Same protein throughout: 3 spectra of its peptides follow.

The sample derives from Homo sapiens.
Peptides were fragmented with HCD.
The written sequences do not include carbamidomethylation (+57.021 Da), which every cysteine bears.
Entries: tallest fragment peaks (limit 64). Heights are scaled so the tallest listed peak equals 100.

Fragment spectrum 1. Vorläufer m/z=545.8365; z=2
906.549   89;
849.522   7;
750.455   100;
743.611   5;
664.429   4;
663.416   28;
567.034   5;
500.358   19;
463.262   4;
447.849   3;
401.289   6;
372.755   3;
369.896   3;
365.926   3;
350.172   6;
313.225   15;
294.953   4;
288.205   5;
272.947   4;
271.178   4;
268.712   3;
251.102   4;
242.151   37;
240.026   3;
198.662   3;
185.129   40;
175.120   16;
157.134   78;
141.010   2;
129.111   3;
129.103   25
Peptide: ALGVSYVILR
Chance of being right: 99%
Peak identities: 175.120 is y1; 288.205 is y2; 401.289 is y3; 500.358 is y4; 663.416 is y5; 750.455 is y6; 849.522 is y7; 906.549 is y8; 185.129 is b2; 242.151 is b3; 271.178 is y2-NH3; 157.134 is a2; 251.102 is SY internal; 350.172 is VSY internal

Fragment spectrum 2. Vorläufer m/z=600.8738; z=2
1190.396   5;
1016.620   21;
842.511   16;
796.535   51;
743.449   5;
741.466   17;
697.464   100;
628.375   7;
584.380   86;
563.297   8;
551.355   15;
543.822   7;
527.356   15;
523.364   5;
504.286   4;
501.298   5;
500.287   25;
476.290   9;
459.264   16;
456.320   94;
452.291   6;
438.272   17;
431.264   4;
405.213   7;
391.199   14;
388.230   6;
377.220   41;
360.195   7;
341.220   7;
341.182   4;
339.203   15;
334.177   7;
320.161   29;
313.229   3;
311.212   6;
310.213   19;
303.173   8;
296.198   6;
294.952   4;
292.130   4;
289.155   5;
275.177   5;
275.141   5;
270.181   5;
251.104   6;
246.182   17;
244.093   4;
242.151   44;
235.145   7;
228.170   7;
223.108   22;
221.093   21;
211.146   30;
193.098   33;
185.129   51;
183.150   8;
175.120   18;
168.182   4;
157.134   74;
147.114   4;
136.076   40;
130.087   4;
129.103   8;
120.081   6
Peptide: ALGYVLGAPLVK
Chance of being right: 99%
Peak identities: 147.114 is y1; 246.182 is y2; 456.320 is y4; 527.356 is y5; 584.380 is y6; 697.464 is y7; 796.535 is y8; 1016.620 is y10; 185.129 is b2; 242.151 is b3; 405.213 is b4; 504.286 is b5; 129.103 is y1-H2O; 130.087 is y1-NH3; 228.170 is y2-H2O; 157.134 is a2; 377.220 is a4; 476.290 is a5; 183.150 is PL-CO internal; 193.098 is GY-CO internal; 211.146 is PL internal; 221.093 is GY internal; 270.181 is VLG internal; 310.213 is PLV internal; 320.161 is GYV internal; 334.177 is LGY internal; 339.203 is LGAP internal; 341.220 is VLGA internal; 136.076 is immonium Y

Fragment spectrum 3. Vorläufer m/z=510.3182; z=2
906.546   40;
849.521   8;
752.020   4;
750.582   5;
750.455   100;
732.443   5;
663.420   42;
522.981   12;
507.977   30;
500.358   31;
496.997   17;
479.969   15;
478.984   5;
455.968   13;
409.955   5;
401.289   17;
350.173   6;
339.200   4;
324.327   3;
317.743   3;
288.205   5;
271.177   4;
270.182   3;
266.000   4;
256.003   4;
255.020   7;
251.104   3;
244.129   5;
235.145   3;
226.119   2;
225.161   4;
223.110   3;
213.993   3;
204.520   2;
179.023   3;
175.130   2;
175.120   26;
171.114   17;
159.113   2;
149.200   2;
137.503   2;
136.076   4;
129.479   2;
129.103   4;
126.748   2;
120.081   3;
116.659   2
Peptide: LGVSYVILR
Chance of being right: 99%
Peak identities: 175.120 is y1; 288.205 is y2; 401.289 is y3; 500.358 is y4; 663.420 is y5; 750.455 is y6; 849.521 is y7; 906.546 is y8; 171.114 is b2; 270.182 is b3; 271.177 is y2-NH3; 339.200 is b4-H2O; 223.110 is SY-CO internal; 226.119 is GVS-H2O internal; 244.129 is GVS internal; 251.104 is SY internal; 350.173 is VSY internal; 136.076 is immonium Y

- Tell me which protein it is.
  Solute carrier organic anion transporter family member 6A1 (SLCO6A1, Q86UG4).

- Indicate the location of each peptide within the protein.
  ALGYVLGAPLVK (279-290), ALGVSYVILR (615-624), LGVSYVILR (616-624).

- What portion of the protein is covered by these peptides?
  The covered part amounts to 22 of 719 residues (3%).